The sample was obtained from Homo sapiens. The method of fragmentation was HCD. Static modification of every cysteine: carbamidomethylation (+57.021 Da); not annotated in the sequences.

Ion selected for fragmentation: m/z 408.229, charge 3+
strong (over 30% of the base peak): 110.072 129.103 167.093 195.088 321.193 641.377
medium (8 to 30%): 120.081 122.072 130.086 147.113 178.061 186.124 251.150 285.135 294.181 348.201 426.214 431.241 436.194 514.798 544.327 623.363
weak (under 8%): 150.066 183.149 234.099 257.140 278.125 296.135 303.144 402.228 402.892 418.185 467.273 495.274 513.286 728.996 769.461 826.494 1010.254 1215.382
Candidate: GHTTGKPLHFK
Match probability: 99%
Mods: none
Chemical formula: C56H87N17O14
Share of listed intensity explained: 82%
Backbone bonds with an ion: 8 of 10
From protein: Peptidyl-prolyl cis-trans isomerase D (PPID, Q08752)
Position in protein: 59-69
Observed mass: 1221.665 Da
Peaks accounted for:
110.072  H immonium
120.081  F immonium
129.103  y1-H2O
130.086  y1-NH3
147.113  y1
167.093  a2
186.124  internal GK
195.088  b2
251.150  internal LH
257.140  internal HF-CO
278.125  b3-H2O
285.135  internal HF
294.181  y2
296.135  b3
321.193  y5++
348.201  internal PLH
402.228  precursor-H2O+++
431.241  y3
436.194  b5-H2O
495.274  internal PLHF
514.798  y9++
544.327  y4
641.377  y5
826.494  y7